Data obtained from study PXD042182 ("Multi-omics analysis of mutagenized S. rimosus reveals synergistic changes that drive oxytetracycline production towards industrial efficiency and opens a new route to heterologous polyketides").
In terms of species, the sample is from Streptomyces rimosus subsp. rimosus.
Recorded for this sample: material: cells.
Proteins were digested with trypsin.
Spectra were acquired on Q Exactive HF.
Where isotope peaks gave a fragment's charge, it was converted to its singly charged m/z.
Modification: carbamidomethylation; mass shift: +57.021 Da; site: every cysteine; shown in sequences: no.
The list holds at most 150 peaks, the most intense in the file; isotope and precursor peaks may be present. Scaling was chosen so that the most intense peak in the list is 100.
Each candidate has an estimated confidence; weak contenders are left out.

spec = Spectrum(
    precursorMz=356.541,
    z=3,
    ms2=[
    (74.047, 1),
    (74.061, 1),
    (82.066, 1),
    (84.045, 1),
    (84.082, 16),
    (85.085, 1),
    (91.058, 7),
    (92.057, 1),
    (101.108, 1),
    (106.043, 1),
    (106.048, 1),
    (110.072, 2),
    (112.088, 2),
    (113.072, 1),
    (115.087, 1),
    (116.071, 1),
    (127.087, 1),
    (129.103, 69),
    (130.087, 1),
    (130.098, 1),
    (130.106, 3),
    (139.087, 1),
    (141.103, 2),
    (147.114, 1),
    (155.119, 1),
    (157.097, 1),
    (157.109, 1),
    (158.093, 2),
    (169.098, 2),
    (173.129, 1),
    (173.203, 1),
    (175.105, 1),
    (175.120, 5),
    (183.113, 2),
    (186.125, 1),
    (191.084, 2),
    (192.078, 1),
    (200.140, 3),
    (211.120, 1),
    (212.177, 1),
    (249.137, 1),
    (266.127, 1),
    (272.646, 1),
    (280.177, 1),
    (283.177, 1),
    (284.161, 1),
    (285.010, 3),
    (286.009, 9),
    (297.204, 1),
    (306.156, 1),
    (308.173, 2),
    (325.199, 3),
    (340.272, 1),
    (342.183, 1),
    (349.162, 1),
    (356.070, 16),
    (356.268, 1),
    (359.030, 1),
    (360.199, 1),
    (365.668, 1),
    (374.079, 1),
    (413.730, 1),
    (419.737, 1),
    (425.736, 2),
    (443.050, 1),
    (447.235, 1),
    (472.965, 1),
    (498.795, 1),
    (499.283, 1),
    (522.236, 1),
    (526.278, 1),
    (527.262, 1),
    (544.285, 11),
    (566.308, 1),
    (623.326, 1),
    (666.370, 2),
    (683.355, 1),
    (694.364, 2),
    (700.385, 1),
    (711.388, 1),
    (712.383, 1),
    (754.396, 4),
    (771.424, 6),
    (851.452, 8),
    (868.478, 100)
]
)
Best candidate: AKPARPSGGAR [firm]
Mods: none | Molecular formula: C44H78N18O13 | Calculated monoisotopic mass: 1066.5996 Da | Explained intensity: 55% | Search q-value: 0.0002 | Species: Streptomyces rimosus
Peak labels: immonium K-NH3 at 84.08 | immonium K-NH3 13C at 85.09 | immonium K at 101.11 | immonium R-NH3 at 112.09 | internal-PA-CO at 141.10 | y1-H2O at 157.11 | y1-NH3 at 158.09 | internal-PA at 169.10 | y1 at 175.12 | b2-NH3 at 183.11 | b2 at 200.14 | y6^2+ at 272.65 | internal-PAR at 325.20 | y7-NH3^2+ at 342.18 | y4 at 360.20 | y9-H2O^2+ at 425.74 | y5 at 447.24 | y10^2+ at 498.80 | y6-H2O at 526.28 | y6-NH3 at 527.26 | y6 at 544.29 | internal-PARPSG at 566.31 | y7-NH3 at 683.36 | y7 at 700.39 | y8-NH3 at 754.40 | y8 at 771.42 | y9-NH3 at 851.45 | y9 at 868.48